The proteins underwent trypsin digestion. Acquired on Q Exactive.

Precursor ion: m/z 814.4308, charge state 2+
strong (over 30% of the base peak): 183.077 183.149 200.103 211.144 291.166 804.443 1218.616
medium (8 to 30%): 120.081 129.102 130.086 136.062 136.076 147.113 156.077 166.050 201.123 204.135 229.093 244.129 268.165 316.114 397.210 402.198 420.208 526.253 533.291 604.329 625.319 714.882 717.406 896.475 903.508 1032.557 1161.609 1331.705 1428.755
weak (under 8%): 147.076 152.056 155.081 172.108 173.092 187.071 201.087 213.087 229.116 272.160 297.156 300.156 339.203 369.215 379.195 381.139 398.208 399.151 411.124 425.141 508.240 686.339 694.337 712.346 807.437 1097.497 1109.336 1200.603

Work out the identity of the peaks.
y_1+ +K: 147.11
y_2+ +G: 204.14
y_3+ +S: 291.17
y_4+ +E: 420.21
y_5+ +I: 533.29
y_6+ +A: 604.33
y_7+ +L: 717.41
y_8+ +S: 804.44
y_9+ +V: 903.51
y_10+ +E: 1032.56
y_11+ +E: 1161.61
y_12+ +G: 1218.62
y_13+ +L: 1331.71
y_14+ +P: 1428.76
y_14++: 714.88
b_2+ +AQ: 200.10
b_3+ +P: 297.16
y_1-H2O+: 129.10
y_1-NH3+: 130.09
y_4-H2O+: 402.20
y_12-H2O+: 1200.60
b_2-NH3+: 183.08
a_2+: 172.11
int(PL-CO): 183.15
int(GE): 187.07
int(SL): 201.12
int(PL): 211.14
int(EV): 229.12
int(PLG): 268.17
int(SLA): 272.16
int(LGE): 300.16
int(GEE): 316.11
int(QPL): 339.20
int(PLGE): 397.21
int(PLGEE): 526.25
int(PLGEEV): 625.32

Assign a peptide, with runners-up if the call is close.
AQPLGEEVSLAIESGK, very high

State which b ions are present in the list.
b2 and b3.

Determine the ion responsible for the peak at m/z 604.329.
m/z 604.329: y_6+, the last 6 residues (AIESGK), charge 1+.

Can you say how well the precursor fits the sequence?
The calculated m/z equals 814.4305; accordingly, the error equals +0.4 ppm.